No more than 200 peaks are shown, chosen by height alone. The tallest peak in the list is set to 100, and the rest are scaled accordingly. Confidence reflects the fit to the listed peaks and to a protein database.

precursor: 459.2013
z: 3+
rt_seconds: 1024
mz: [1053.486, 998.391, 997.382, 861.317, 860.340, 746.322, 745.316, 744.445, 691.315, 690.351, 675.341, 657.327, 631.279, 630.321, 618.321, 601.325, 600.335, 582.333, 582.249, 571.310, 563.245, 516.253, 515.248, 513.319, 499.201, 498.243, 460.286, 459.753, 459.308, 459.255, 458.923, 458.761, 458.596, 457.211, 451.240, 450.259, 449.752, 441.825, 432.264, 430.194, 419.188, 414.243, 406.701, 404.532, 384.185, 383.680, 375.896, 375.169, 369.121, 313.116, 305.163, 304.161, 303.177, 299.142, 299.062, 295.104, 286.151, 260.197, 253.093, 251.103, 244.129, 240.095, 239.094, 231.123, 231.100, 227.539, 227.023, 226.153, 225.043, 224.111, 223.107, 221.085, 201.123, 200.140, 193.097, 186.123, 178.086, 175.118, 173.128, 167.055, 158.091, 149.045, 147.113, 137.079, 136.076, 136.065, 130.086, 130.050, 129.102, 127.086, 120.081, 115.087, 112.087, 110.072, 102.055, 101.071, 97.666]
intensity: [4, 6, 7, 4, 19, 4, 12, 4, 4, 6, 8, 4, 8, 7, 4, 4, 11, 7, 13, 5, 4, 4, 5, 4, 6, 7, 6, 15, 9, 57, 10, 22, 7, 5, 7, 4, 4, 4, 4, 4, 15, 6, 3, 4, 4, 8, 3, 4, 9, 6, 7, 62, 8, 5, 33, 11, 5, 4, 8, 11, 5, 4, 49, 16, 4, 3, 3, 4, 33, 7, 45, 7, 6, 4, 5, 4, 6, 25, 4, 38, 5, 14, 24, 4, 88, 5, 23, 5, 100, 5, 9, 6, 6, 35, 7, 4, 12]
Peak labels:
| m/z | ion |
|---|---|
| 136.08 | imm. Y |
| 304.16 | y2 |
| 223.11 | a2 |
| 110.07 | imm. H |
| 175.12 | y1 |
| 860.34 | y6 |
| 419.19 | y3 |
| 582.25 | y4 |
| 745.32 | y5 |
| 251.10 | b2 |
| 631.28 | b5 |
| 224.11 | a2 isotope |
| 498.24 | b4-H2O |
| 102.06 | imm. E |
| 997.38 | y7 |
| 305.16 | y2 isotope |
| 499.20 | y7++ |
| 112.09 | imm. R-NH3 |
| 998.39 | y7 isotope |
| 158.09 | y1-NH3 |
| 286.15 | y2-H2O |
| 746.32 | y5 isotope |
| 563.25 | y8++ |
| 137.08 | imm. Y isotope |
Peptide matches:
#1 SYKHN(+0.98)YYDER (prob. 0.99)
Molecular formula: C61H82N16O21
Error: -1.4 ppm
Bonds covered: 8 of 9
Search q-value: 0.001
Neutral mass: 1374.582 Da
Order not shown by the fragments: S1-Y2

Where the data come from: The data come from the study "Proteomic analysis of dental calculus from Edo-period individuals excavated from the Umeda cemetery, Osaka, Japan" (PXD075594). Palaeoproteomic analysis of dental calculus from premodern commoners buried in an urban cemetery, used to identify dietary proteins and assess the accessibility of food items. Calculus from each individual was extracted separately, and EDTA and pellet fractions were analysed by LC-MS/MS alongside bone collagen stable isotope analysis. The sample: organism: Homo sapiens; material: dental calculus (archaeological). Cleaved with trypsin. Which instrument and fragmentation? Q Exactive Plus and HCD.